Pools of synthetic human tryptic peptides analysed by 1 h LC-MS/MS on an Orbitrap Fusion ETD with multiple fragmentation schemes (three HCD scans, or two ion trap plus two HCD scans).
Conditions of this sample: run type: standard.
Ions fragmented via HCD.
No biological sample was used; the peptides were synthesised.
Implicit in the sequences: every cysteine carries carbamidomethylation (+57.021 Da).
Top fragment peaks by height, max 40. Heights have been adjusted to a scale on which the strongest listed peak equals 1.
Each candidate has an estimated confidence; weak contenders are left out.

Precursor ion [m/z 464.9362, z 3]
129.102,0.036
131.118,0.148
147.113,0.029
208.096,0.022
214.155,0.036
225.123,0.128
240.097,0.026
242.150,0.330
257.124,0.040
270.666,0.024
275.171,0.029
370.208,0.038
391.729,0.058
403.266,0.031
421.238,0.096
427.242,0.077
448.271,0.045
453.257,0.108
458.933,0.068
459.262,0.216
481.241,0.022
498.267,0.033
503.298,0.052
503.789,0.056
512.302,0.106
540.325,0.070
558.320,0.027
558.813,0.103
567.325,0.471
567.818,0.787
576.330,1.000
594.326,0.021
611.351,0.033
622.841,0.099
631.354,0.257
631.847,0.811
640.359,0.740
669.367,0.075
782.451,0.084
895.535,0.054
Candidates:
1. IQQQILEHKQK | 99%
PTMs: none
Elemental formula: C61H105N19O18
Theoretical neutral mass: 1391.7885 Da
Precursor error: -1.2 ppm
Backbone bonds with an ion: 10 of 10
Precursor neutral mass: 1391.787 Da
Stretches of unproven order: none
Fragment matches:
y1	147.113
y2	275.171
y3	403.266
y4	540.325
y4++	270.666
y5	669.367
y6	782.451
y6++	391.729
y7	895.535
y7++	448.271
y8++	512.302
y9++	576.330
y10++	640.359
y10+++	427.242
b2	242.150
b3	370.208
b4	498.267
b5	611.351
y1-H2O	129.102
y8-H2O++	503.298
y8-NH3++	503.789
y9-H2O++	567.325
y9-NH3++	567.818
y10-H2O++	631.354
y10-NH3++	631.847
b2-NH3	225.123
b4-NH3	481.241
b5-NH3	594.326
a2	214.155
p-H2O+++	458.933
p-NH3+++	459.262
int QQ	257.124